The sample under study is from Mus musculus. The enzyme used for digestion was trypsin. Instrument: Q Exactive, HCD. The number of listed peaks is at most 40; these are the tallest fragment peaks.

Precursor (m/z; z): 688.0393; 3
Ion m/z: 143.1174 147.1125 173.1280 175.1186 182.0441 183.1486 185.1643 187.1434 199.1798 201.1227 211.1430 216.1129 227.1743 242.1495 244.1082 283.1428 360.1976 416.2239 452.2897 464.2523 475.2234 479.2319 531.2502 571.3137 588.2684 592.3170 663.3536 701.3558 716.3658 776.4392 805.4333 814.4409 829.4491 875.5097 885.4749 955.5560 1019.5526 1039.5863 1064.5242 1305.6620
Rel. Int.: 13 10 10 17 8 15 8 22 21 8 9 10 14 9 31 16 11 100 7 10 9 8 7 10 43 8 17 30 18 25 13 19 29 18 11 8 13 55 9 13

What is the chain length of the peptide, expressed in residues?
A total of 22 residues.

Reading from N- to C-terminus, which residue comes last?
Arginine, R.

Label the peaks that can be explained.
y1	175.1186
y4	416.2239
y5	531.2502
y6	588.2684
y7	701.3558
y8	814.4409
y9	885.4749
b5	479.2319
b6	592.3170
b7	663.3536
b8	776.4392
b9	875.5097
int LL-CO	199.1798
int LL	227.1743

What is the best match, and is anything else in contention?
AGHNVIALVGGSTALLGDPSGR, 99%

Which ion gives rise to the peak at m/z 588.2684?
At m/z 588.2684: y6, corresponding to the last 6 residues (GDPSGR), charge 1+.